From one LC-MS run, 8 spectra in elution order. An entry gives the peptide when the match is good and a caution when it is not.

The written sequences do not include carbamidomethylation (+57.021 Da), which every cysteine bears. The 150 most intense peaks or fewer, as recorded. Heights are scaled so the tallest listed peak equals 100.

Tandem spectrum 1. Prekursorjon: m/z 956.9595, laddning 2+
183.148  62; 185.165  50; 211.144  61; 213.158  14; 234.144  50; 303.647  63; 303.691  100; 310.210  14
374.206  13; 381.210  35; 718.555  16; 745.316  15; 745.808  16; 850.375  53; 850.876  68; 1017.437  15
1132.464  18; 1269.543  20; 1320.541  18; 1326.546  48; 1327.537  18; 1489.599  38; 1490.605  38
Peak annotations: 234.14 y(2)+ +SK; 381.21 y(3)+ +F; 1017.44 y(8)+; 1132.46 y(9)+ +D; 1269.54 y(10)+ +H; 1326.55 y(11)+ +G; 1489.60 y(12)+ +Y; 745.32 y(12)++; 850.38 y(14)++ +PI; 213.16 b(2)+ +VL; 310.21 b(3)+ +P; 185.17 a(2)+; 183.15 internal LP-CO; 211.14 internal LP; 374.21 internal PIY; 850.88 y(14)++ M+1; 1490.61 y(12)+ M+1
Best candidate: VLPIYGHDQDTYEFSK picked at isotope +1 (99%)
Modified residues: none
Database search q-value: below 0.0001
Source protein: MBL fold metallo-hydrolase (IGS65_006335, A0AAX1K0V8)

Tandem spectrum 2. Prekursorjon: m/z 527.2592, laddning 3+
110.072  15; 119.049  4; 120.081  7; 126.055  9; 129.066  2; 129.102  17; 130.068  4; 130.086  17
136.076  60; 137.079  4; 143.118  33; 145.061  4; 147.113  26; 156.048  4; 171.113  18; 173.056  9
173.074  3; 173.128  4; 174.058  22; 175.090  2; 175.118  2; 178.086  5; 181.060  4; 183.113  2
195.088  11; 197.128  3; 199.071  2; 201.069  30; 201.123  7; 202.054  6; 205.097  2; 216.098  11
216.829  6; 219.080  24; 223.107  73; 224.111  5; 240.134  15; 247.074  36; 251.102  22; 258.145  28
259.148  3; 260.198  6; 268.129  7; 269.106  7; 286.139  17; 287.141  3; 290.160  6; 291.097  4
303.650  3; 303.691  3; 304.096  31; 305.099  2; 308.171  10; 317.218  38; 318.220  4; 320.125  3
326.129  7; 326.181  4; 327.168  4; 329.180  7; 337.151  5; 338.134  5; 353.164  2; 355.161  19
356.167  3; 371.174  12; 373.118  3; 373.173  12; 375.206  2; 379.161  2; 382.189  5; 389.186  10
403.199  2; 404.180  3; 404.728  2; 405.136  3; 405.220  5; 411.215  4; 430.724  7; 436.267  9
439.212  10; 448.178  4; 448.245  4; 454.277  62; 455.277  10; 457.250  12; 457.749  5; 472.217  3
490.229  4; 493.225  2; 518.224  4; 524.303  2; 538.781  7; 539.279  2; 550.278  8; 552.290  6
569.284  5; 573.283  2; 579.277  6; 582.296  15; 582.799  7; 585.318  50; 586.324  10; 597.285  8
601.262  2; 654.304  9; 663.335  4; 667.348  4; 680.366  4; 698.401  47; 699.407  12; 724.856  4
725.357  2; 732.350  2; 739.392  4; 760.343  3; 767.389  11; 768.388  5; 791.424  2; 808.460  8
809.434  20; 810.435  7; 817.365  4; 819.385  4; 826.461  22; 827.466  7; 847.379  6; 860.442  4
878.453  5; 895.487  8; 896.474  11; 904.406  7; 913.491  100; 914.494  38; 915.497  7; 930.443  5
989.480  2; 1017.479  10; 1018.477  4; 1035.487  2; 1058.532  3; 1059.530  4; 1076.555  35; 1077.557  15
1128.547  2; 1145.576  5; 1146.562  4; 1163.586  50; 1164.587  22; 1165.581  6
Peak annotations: 147.11 y(1)+ +K; 260.20 y(2)+ +L; 317.22 y(3)+ +G; 454.28 y(4)+ +H; 585.32 y(5)+ +M; 698.40 y(6)+ +L; 826.46 y(7)+ +Q; 913.49 y(8)+ +S; 457.25 y(8)++; 1076.56 y(9)+ +Y; 538.78 y(9)++; 1163.59 y(10)+ +S; 582.30 y(10)++; 667.35 y(12)++ +GL; 724.86 y(13)++ +N[+0.9840]; 247.07 b(2)+ +MN[+0.9840]; 304.10 b(3)+ +G; 129.10 y(1)-H2O+; 130.09 y(1)-NH3+; 436.27 y(4)-H2O+; 809.43 y(7)-NH3+; 405.22 y(7)-NH3++; 895.49 y(8)-H2O+; 448.25 y(8)-H2O++; 1059.53 y(9)-NH3+; 1145.58 y(10)-H2O+; 1146.56 y(10)-NH3+; 219.08 a(2)+; 143.12 internal GL-CO; 145.06 internal N[+0.9840]G-CO; 171.11 internal GL; 173.06 internal N[+0.9840]G; 173.13 internal LS-CO; 183.11 internal LS-H2O; 195.09 internal HG; 201.12 internal LS; 216.10 internal SQ; 223.11 internal SY-CO; 240.13 internal GLS-H2O; 251.10 internal SY; 258.15 internal GLS; 269.11 internal MH; 286.14 internal N[+0.9840]GL; 308.17 internal HGL; 320.13 internal SYS-H2O; 326.13 internal MHG; 329.18 internal SQL; 338.13 internal SYS; 373.17 internal N[+0.9840]GLS; 379.16 internal YSQ; 382.19 internal LMH; 439.21 internal LMHG; 110.07 imm. H; 136.08 imm. Y; 137.08 imm. Y M+1; 224.11 internal SY-CO M+1; 259.15 internal GLS M+1; 287.14 internal N[+0.9840]GL M+1; 305.10 b(3)+ M+1; 318.22 y(3)+ M+1; 455.28 y(4)+ M+1; 457.75 y(8)++ M+1; 539.28 y(9)++ M+1; 582.80 y(10)++ M+1; 586.32 y(5)+ M+1; 699.41 y(6)+ M+1; 725.36 y(13)++ M+1; 810.44 y(7)-NH3+ M+1; 827.47 y(7)+ M+1; 914.49 y(8)+ M+1; 915.50 y(8)+ M+2; 1077.56 y(9)+ M+1; 1164.59 y(10)+ M+1; 1165.58 y(10)+ M+2
Best candidate: MN[+0.9840]GLSYSQLMHGLK (98%)
Modified residues: deamidation on N2
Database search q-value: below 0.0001
Source protein: Large ribosomal subunit protein bL20 (rplT, Q8DV20)

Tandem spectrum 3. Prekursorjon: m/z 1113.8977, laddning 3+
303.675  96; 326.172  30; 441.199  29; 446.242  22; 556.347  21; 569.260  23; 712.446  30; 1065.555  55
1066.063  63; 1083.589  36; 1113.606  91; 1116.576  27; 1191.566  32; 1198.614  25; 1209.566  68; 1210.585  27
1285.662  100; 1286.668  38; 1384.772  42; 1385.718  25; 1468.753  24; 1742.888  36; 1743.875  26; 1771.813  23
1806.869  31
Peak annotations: 556.35 y(5)+; 712.45 y(6)+ +R; 1083.59 y(9)+ +ELE; 1198.61 y(10)+ +D; 1285.66 y(11)+ +S; 1806.87 y(16)+; 1065.56 y(19)++ +PLL; 1209.57 b(10)+; 1742.89 y(16)-CH4SO+; 1191.57 b(10)-H2O+; 1066.06 y(19)++ M+1; 1286.67 y(11)+ M+1
Best candidate: KTPEVDQFYTPLLSSTM[+15.9949]VSDELERPNVVK picked at isotope +1 (60%) / another sequence or form (40%)

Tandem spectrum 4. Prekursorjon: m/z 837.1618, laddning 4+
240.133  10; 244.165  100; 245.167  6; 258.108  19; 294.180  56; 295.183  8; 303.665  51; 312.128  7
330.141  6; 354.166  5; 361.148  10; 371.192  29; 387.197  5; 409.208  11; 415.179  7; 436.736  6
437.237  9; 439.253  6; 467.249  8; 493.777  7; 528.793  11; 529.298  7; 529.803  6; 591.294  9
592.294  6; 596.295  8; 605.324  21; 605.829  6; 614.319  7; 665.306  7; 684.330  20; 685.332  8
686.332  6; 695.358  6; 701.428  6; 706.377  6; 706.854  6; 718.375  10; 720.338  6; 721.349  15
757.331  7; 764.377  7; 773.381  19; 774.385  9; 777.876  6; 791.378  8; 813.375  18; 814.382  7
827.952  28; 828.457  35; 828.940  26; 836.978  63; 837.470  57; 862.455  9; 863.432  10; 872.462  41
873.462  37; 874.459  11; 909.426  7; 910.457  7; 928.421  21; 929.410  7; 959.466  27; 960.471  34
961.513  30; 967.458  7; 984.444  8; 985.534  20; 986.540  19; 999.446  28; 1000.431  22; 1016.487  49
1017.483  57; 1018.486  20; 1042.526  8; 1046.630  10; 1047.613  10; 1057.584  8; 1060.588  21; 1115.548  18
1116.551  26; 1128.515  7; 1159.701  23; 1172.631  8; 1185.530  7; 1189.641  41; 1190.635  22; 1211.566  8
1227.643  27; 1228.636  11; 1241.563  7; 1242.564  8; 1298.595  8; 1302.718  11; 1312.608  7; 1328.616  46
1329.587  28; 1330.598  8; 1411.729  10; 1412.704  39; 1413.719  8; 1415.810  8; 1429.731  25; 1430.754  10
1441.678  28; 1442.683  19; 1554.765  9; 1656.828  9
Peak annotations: 294.18 y(2)+ +FK; 409.21 y(3)+ +D; 684.33 y(6)+ +GAF; 813.38 y(7)+ +E; 928.42 y(8)+ +D; 999.45 y(9)+ +A; 1241.56 y(11)+ +NK; 1328.62 y(12)+ +S; 1441.68 y(13)+ +I; 721.35 y(13)++; 1554.77 y(14)+ +I; 777.88 y(14)++; 1298.60 b(13)+; 1017.48 b(29)+++; 240.13 b(3)-H2O+; 258.11 internal EGA; 295.18 y(2)+ M+1; 685.33 y(6)+ M+1; 686.33 y(6)+ M+2; 814.38 y(7)+ M+1; 1242.56 y(11)+ M+1; 1442.68 y(13)+ M+1
Best candidate: LSGGGAVYHDLNNLNYTIISNKADEGAFDFK picked at isotope +2 (55%) / LSGGGAVYHDLNNLN[+0.9840]YTIISNKADEGAFDFK picked at isotope +1 (30%) / LSGGGAVYHDLN[+0.9840]NLNYTIISNKADEGAFDFK picked at isotope +1 (5%) / another sequence or form (10%)
Deamidation and a 13C precursor both add about 1 Da.
Source protein: lipoate--protein ligase (lplA, Q8DWD3)

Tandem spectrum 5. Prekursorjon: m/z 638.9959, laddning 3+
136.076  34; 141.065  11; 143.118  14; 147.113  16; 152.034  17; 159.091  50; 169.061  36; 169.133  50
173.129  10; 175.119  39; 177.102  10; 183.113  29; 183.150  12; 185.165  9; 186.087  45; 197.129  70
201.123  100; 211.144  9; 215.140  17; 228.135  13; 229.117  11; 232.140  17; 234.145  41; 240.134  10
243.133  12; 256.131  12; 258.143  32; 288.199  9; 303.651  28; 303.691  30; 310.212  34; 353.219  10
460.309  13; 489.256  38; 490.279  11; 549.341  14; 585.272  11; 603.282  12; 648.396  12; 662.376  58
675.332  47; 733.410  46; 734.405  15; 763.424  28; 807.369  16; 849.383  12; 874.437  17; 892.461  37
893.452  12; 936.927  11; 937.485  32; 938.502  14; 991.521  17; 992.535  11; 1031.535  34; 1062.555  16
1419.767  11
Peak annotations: 147.11 y(1)+ +K; 490.28 y(4)+ +TIE; 662.38 y(6)+ +TA; 733.41 y(7)+ +A; 937.49 y(9)+ +GF; 893.45 y(17)++; 603.28 b(5)+; 807.37 b(7)+ +FG; 258.14 y(2)-H2O+; 991.52 y(10)-NH3+; 585.27 b(5)-H2O+
Best candidate: QLVM[+15.9949]DFGVAGFATATIEK picked at isotope +1 (90%)
Modified residues: oxidation on M4
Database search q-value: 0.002
Source protein: Aspartate--tRNA(Asp/Asn) ligase (aspS1, Q8DSG3)

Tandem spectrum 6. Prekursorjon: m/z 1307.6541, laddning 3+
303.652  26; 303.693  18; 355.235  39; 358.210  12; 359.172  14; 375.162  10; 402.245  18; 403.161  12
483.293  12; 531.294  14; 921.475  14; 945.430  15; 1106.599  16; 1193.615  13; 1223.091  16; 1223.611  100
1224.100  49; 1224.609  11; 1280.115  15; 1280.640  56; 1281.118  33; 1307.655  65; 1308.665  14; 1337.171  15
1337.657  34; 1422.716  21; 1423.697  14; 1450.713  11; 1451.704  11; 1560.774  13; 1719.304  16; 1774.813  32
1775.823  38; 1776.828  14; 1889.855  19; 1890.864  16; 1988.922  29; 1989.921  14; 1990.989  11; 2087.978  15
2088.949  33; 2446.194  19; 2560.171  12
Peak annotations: 402.25 y(3)+ +QVR; 531.29 y(4)+ +E; 921.48 y(7)+ +NYL; 1106.60 y(9)+ +GK; 1193.62 y(10)+ +S; 1422.72 y(12)+ +DN; 1774.81 y(15)+ +TNH; 1889.86 y(16)+ +D; 945.43 y(16)++; 1988.92 y(17)+ +V; 2087.98 y(18)+ +V; 1223.09 y(21)++ +PFI; 1280.12 y(22)++ +N; 1450.71 y(25)++ +N[+0.9840]LI; 1719.30 y(29)++; 355.24 b(3)+ +LIQ; 483.29 b(4)+ +Q; 358.21 internal PFI; 1775.82 y(15)+ M+1; 1776.83 y(15)+ M+2; 1890.86 y(16)+ M+1; 1989.92 y(17)+ M+1
Best candidate: LIQQYENMN[+0.9840]LINPFIVVDTNHDNSGKNYLEQVR picked at isotope +1 (60%) / LIQQYENMNLIN[+0.9840]PFIVVDTNHDNSGKNYLEQVR picked at isotope +1 (15%) / LIQQYENMNLINPFIVVDTNHDNSGKNYLEQVR picked at isotope +2 (10%) / LIQQYEN[+0.9840]MNLINPFIVVDTNHDNSGKNYLEQVR picked at isotope +1 (5%)
Deamidation and a 13C precursor both add about 1 Da.
Source protein: Phospho-2-dehydro-3-deoxyheptonate aldolase (IGS65_009270, A0AAX1K274)

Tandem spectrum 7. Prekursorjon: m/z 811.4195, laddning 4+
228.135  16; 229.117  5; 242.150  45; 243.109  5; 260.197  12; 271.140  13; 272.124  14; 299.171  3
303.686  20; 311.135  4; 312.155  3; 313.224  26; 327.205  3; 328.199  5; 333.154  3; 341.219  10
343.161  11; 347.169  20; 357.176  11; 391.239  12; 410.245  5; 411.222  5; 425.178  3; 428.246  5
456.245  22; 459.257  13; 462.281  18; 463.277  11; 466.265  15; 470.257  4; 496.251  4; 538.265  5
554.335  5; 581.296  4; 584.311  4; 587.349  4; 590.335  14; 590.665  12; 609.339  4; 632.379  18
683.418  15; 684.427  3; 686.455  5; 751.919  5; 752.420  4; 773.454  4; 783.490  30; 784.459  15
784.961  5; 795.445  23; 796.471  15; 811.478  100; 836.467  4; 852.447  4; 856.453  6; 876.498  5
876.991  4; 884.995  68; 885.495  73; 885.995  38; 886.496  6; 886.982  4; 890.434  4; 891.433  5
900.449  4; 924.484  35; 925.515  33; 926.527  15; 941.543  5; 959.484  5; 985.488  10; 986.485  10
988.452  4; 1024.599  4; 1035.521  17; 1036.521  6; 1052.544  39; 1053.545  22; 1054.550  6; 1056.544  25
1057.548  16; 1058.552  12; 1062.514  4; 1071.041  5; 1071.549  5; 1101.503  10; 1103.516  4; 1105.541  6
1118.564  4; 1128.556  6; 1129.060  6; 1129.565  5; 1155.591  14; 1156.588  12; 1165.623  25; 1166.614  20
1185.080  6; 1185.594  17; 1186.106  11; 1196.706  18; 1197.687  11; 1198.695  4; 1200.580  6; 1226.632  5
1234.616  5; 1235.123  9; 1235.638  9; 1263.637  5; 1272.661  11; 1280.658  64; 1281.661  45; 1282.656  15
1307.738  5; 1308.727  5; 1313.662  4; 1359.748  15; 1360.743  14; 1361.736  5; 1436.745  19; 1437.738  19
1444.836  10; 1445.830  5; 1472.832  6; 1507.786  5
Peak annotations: 466.27 y(4)+; 581.30 y(5)+ +D; 856.45 y(7)+ +FK; 985.49 y(8)+ +E; 1056.54 y(9)+ +A; 1155.59 y(10)+ +V; 1071.04 y(19)++; 1128.56 y(20)++ +N[+0.9840]; 1185.08 y(21)++ +L; 1234.62 y(22)++ +V; 347.17 b(3)+ +FAQ; 1313.66 b(13)+; 1062.51 y(19)-NH3++; 986.49 y(8)+ M+1; 1057.55 y(9)+ M+1; 1058.55 y(9)+ M+2; 1071.55 y(19)++ M+1; 1129.06 y(20)++ M+1; 1129.57 y(20)++ M+2; 1156.59 y(10)+ M+1; 1235.12 y(22)++ M+1
Best candidate: FAQAGANIVLN[+0.9840]GRSEISQDLVAEFKDYGVK picked at isotope +2 (90%)
Modified residues: deamidation on N11
Source protein: 3-oxoacyl-[acyl-carrier-protein] reductase (fabG, A0AAX1K2C8)

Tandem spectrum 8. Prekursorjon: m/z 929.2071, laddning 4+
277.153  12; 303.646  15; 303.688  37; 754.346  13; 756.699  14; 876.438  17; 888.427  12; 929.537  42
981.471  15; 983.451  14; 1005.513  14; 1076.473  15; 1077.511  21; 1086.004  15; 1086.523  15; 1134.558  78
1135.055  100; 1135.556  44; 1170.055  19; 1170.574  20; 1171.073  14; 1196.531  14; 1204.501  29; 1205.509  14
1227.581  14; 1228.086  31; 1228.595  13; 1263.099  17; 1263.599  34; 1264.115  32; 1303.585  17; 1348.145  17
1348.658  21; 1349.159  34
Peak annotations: 981.47 y(7)+; 1086.00 y(17)++; 1134.56 y(18)++ +P; 756.70 y(18)+++; 1170.06 y(19)++ +A; 1227.58 y(20)++ +D; 1263.10 y(21)++ +A; 1348.15 y(23)++ +GI; 277.15 b(2)+ +LY; 1077.51 y(17)-NH3++; 1135.06 y(18)++ M+1; 1135.56 y(18)++ M+2; 1228.09 y(20)++ M+1; 1228.60 y(20)++ M+2; 1263.60 y(21)++ M+1; 1348.66 y(23)++ M+1; 1349.16 y(23)++ M+2
Best candidate: LYEN[+0.9840]GINTLGIADAPYEQLSQGLRDHLTEYYR (25%) / LYENGINTLGIADAPYEQLSQ[+0.9840]GLRDHLTEYYR (5%) / another sequence or form (70%)
The fragments leave the site open.

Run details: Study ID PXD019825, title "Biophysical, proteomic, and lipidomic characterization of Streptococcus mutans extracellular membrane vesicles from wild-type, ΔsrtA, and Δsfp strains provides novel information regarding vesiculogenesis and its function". Sampled organism(s): Streptococcus mutans serotype C. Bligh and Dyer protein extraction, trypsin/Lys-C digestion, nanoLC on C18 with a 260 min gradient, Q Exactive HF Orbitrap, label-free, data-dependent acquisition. The sample: material: cytoplasmic membrane; medium: Terleckyj defined medium; genotype: wild type. Protein digestion was performed with trypsin. Note that the instrument was Q Exactive HF.